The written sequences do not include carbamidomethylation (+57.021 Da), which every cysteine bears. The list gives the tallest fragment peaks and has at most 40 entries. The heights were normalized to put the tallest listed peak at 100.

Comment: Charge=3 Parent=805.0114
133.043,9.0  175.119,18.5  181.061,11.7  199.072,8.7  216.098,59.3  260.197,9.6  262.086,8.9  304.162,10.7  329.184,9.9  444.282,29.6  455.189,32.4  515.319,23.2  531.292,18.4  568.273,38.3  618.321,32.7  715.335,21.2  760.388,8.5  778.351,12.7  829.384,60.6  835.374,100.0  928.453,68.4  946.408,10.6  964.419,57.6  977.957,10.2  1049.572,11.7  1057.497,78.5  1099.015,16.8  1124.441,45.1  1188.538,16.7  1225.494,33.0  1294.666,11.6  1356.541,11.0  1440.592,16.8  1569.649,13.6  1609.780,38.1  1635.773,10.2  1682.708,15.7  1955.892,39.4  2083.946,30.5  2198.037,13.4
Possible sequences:
1. (+42.01)-SSTHIFNVEMTCEGCSGAVER [high, 99%]
Mass error: -0.9 ppm; Bond coverage: 15 of 20; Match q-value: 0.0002; Measured neutral mass: 2412.012 Da; Order not fixed by the main ion series: S1-H4, G17-V19
Identified fragments:
133.043: imm. C(cam)
175.119: y1+
199.072: b2-H2O+
216.098: SGA internal
262.086: TC internal
304.162: y2+
455.189: b4+
531.292: y5+
568.273: b5+
618.321: y6+
715.335: b6+
778.351: y7+
829.384: b7+
835.374: y8+
928.453: b8+
946.408: y9-H2O+
964.419: y9+
1057.497: b9+
1124.441: y10+
1188.538: b10+
1225.494: y11+
1356.541: y12+

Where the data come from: The study covers Spodoptera frugiperda and Trichoplusia ni. Sample conditions: strain: High Five; material: cells; extract: tryptic peptides, high pH reversed-phase prefractionated; method: MaxQuant Andromeda peak list, HCD FTMS. Proteins were proteolysed with trypsin. Multiply charged fragments may be listed at their singly charged m/z, since the data were charge-deconvoluted.